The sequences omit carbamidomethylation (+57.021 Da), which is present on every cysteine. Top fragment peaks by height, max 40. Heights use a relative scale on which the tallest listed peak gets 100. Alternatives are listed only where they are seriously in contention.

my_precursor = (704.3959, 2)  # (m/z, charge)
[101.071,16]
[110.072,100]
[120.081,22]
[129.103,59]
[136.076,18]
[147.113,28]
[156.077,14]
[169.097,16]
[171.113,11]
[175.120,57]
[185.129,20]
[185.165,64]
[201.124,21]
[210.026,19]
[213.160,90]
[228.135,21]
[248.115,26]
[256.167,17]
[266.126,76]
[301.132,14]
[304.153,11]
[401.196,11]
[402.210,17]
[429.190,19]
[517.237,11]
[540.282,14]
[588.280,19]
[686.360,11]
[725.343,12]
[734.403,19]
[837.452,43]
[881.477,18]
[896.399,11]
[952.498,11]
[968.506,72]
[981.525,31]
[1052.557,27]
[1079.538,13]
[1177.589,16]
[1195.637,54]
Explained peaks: y1 (147.113); y7 (734.403); y8 (881.477); y9 (968.506); y11 (1195.637); b2 (213.160); y1-H2O (129.103); y10-NH3 (1079.538); a2 (185.165); immonium Q (101.071); immonium F (120.081)
Peptide candidates:
* LVVQSFSADSVKK, probability 0.90
Mods: none; Molecular formula: C63H106N16O20; Monoisotopic mass: 1406.7769 Da; Mass error: +0.2 ppm; Cleavages seen: 5 of 12; Organism: Streptomyces rimosus; Stretches of unproven order: L1-V2, V3-Q4, S7-K12

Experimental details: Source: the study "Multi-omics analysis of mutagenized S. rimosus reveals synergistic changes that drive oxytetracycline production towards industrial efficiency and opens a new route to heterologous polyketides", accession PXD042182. Source species: Streptomyces rimosus subsp. rimosus. Conditions of this sample: material: cells. Proteins were subjected to digestion with trypsin. Spectrometer: Q Exactive HF. Peaks come from MaxQuant's processed lists, in which most multiply charged fragments are given as 1+.